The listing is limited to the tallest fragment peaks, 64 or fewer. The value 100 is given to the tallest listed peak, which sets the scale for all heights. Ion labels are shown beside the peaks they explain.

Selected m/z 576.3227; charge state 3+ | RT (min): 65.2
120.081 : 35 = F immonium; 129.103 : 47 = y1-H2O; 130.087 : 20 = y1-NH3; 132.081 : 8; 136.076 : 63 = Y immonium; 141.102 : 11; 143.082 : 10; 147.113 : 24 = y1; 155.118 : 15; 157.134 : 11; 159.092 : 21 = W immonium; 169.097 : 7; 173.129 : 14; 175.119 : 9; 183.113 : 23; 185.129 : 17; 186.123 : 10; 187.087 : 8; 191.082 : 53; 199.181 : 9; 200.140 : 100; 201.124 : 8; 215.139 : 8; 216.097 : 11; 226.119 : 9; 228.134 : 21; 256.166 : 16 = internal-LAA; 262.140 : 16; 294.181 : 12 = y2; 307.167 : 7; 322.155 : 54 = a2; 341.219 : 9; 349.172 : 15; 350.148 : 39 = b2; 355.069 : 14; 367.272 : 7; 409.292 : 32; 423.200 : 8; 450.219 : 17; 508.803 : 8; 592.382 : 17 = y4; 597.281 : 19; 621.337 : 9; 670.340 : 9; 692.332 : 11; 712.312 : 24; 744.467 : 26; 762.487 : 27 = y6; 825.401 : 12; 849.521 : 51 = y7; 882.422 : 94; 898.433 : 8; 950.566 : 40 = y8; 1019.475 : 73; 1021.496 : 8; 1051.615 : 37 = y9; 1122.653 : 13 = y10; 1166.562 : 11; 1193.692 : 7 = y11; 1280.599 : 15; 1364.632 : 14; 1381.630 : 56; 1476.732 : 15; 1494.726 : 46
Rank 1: YWLAAATTSGIK[+57.0215]IFK
Reliability: 75%
Neutral mass: 1725.946 Da

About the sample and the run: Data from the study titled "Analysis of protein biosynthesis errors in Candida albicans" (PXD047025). Sample species: Candida albicans. The study develops mass spectrometry and bioinformatics pipelines to detect low-level amino acid misincorporation across the Candida albicans proteome. It compares a wild-type strain with an engineered strain that misincorporates leucine at high levels at CUG codons. Each lysate was split into 8 gel fractions, and the fractions were reinjected using exclusion lists. The sample: strain: T0; genotype: wild type; material: cells; medium: YPD; time: exponential phase (OD 1.0-1.5). Digestion protease: trypsin. The mass spectrometer used for acquisition was Q Exactive.